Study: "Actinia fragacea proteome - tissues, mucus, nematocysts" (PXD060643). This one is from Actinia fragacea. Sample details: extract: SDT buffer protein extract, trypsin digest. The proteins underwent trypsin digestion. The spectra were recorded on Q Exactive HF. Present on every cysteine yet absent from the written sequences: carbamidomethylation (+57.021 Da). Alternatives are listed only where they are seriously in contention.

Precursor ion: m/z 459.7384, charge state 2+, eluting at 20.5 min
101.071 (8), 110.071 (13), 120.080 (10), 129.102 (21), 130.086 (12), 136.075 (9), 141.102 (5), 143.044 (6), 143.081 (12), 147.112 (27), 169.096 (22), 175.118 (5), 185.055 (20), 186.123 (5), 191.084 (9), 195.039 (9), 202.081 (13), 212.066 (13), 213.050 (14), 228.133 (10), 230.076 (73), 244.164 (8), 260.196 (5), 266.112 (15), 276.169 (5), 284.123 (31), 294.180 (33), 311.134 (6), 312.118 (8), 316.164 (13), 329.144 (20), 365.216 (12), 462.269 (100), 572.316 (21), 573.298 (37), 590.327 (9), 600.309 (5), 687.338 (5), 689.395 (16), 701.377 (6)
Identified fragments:
ion	m/z
y1	147.112
y2	294.180
y3	365.216
y4	462.269
y5	590.327
y6	689.395
b2	230.076
b3	329.144
y1-H2O	129.102
y1-NH3	130.086
y2-H2O	276.169
y5-NH3	573.298
b2-H2O	212.066
b2-NH3	213.050
b3-H2O	311.134
b3-NH3	312.118
a2	202.081
PA-CO internal	141.102
PA internal	169.096
VQ internal	228.133
PAF internal	316.164
imm(Q)	101.071
imm(F)	120.080
Proposed peptide: DNVQPAFK
Probability: 0.99
Formula: C41H63N11O13
Calculated monoisotopic mass: 917.4607 Da
Precursor error: +1.7 ppm
Bonds covered: 6 of 7
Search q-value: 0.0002
Protein match: Metalloendopeptidase (LOC116290089, A0A6P8HBG8)
Location: 206-213
Observed mass: 917.462 Da
Cleavage: one end was not made by the enzyme
Order not fixed by the main ion series: D1-N2